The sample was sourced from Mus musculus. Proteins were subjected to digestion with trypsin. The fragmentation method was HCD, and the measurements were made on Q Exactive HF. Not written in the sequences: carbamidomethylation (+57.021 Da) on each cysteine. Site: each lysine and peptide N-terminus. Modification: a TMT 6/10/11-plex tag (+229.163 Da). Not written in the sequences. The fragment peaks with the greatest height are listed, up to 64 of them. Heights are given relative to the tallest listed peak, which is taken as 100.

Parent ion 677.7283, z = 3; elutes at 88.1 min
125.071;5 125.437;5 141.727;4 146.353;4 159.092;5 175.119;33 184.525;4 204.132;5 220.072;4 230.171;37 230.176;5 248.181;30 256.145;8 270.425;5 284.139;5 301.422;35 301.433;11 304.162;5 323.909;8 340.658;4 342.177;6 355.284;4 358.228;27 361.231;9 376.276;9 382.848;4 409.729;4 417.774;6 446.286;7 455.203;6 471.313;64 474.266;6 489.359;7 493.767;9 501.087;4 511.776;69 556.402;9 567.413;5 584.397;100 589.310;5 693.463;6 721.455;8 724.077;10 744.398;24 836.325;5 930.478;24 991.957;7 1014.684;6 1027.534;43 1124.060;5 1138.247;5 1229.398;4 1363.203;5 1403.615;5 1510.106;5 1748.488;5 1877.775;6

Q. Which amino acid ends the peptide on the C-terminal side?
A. R (arginine).

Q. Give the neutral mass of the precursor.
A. 2030.163 Da, obtained as 3 × (m/z − 1.00728).

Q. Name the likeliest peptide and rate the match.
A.
* QILHLGLPWGNVAVER (99%)

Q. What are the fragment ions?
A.
b3+	584.397
b2+	471.313
y9+	1027.534
whole tag	230.171
y1+	175.119
b1+	358.228
y8+	930.478
y7+	744.398
b4++	361.231
a3+	556.402
internal-PW-CO	256.145
b4+	721.455
b6++	446.286
y4+	474.266
b5++	417.774
a4+	693.463
internal-PWGN	455.203
internal-GNVA	342.177
y2+	304.162
internal-PW	284.139
imm(W)	159.092

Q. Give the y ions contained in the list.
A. y1, y2, y4, y7, y8 and y9.

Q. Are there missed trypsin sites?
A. Missed sites: 0.

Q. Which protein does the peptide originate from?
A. Bridge-like lipid transfer protein family member 2 (Bltp2, Q5SYL3), residues 1060 to 1075.

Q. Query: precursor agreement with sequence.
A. Using the theoretical m/z of 677.7282, one obtains an error of +0.1 ppm.